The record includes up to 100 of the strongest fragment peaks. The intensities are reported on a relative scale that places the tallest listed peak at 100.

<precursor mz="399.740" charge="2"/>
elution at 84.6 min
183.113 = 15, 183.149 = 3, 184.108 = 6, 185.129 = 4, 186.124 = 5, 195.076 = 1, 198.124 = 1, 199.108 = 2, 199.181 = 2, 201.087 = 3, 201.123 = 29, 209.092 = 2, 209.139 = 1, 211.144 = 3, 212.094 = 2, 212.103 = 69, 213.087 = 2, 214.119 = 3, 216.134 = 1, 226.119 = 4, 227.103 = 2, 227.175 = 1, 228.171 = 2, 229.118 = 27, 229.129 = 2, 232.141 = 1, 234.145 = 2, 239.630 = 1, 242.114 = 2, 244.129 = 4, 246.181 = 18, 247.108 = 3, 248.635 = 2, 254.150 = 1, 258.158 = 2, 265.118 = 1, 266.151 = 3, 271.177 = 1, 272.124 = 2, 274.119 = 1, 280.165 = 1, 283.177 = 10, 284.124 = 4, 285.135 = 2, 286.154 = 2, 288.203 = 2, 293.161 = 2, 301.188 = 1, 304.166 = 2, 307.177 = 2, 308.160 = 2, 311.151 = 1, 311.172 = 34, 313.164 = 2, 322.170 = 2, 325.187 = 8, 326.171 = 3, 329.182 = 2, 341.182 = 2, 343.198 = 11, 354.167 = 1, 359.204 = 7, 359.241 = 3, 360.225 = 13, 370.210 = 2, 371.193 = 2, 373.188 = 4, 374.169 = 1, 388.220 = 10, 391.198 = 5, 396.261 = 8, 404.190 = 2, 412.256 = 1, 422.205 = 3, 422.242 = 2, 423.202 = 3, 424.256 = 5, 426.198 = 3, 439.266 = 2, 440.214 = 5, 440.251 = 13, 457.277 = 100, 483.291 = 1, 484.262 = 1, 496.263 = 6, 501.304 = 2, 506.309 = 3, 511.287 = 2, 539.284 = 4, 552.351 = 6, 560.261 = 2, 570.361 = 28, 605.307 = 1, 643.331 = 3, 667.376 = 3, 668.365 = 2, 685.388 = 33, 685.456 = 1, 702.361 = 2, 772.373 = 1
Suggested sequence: IDLPNVK (prob. 0.99)
Modified residues: none; Intensity explained: 67%; Cleavages seen: 5 of 6; Protein's organism: Chlorobaculum tepidum; Measured neutral mass: 797.465 Da; Order not shown by the fragments: V6-K7
Fragment annotation:
246.181	y2 +VK
360.225	y3 +N
457.277	y4 +P
570.361	y5 +L
685.388	y6 +D
343.198	y6²⁺
229.118	b2 +ID
228.171	y2-H2O
439.266	y4-H2O
440.251	y4-NH3
667.376	y6-H2O
668.365	y6-NH3
201.123	a2
183.149	internal LP-CO
184.108	internal PN-CO
186.124	internal NV-CO
211.144	internal LP
212.103	internal PN
214.119	internal NV
311.172	internal PNV
325.187	internal LPN
326.171	internal DLP
424.256	internal LPNV
440.214	internal DLPN

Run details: The sample under study is from Chlorobaculum tepidum TLS. Proteins were proteolysed with trypsin. Peptide fragmentation: HCD.